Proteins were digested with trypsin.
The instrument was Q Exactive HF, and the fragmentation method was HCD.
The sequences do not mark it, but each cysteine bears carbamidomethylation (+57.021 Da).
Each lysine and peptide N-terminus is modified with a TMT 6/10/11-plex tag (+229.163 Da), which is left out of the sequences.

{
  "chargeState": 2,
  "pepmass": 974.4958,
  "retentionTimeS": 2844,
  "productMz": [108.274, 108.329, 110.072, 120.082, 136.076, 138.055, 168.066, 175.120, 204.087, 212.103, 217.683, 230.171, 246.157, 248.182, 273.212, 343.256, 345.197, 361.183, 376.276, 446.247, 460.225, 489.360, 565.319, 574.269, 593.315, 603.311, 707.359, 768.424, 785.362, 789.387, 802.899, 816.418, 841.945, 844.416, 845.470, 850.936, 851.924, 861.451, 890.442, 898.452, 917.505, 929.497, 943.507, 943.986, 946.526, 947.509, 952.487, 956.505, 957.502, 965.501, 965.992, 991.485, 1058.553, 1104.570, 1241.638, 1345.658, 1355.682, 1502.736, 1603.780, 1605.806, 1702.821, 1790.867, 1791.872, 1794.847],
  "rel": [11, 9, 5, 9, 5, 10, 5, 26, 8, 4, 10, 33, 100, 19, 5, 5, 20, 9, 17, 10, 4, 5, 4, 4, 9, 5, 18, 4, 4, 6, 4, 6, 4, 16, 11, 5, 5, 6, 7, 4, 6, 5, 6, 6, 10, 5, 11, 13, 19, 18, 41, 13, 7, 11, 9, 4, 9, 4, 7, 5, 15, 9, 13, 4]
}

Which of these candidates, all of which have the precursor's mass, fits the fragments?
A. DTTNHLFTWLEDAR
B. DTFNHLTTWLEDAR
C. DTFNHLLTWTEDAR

Candidate B: DTFNHLTTWLEDAR.

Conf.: secure, 99%
Fragment ions: 175.120 = y1+, 246.157 = y2+, 361.183 = y3+, 603.311 = y5+, 789.387 = y6+, 890.442 = y7+, 991.485 = y8+, 1104.570 = y9+, 1241.638 = y10+, 1355.682 = y11+, 1502.736 = y12+, 1603.780 = y13+, 345.197 = b1+, 446.247 = b2+, 593.315 = b3+, 707.359 = b4+, 844.416 = b5+, 957.502 = b6+, 1058.553 = b7+, 1345.658 = b9+, 1702.821 = b12+, 851.924 = b12++, 565.319 = a3+, 816.418 = a5+, 965.501 = parent-H2O++, 965.992 = parent-NH3++, 110.072 = imm(H), 120.082 = imm(F), 230.171 = tag ion